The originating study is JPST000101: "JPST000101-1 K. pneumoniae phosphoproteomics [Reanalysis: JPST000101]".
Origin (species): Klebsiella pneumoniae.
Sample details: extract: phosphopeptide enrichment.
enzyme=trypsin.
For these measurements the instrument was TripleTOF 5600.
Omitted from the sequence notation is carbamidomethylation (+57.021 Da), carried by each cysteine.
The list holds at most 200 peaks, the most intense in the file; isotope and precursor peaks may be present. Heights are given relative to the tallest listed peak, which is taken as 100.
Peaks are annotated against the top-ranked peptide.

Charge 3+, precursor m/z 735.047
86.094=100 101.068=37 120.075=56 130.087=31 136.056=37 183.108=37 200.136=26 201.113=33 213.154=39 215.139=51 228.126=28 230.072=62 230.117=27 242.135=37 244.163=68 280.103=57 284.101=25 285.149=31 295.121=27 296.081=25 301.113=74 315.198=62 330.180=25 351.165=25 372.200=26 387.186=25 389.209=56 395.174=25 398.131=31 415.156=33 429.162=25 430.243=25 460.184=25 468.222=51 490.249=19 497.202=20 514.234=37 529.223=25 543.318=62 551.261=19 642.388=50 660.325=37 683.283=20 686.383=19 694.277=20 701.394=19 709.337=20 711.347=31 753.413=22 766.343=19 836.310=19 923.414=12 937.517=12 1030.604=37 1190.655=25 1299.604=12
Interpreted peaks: [(244.163, "y2"), (315.198, "y3"), (543.318, "y5"), (642.388, "y6"), (1030.604, "y9"), (301.113, "b3"), (415.156, "b4"), (514.234, "b5"), (130.087, "y1-NH3"), (753.413, "y7-NH3"), (398.131, "b4-NH3"), (497.202, "b5-NH3"), (86.094, "L/I immonium")]
Possible identities:
* DNANVTIDAVCFIQVIDAPK 0.90
Modified residues: only the fixed ones
Chemical formula: C96H155N25O32S
Matched intensity: 33%
Cleavages seen: 8 of 19
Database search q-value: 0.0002
Observed mass: 2202.119 Da
Order not shown by the fragments: D1-A3, T6-C11, F12-Q14, I16-D17, P19-K20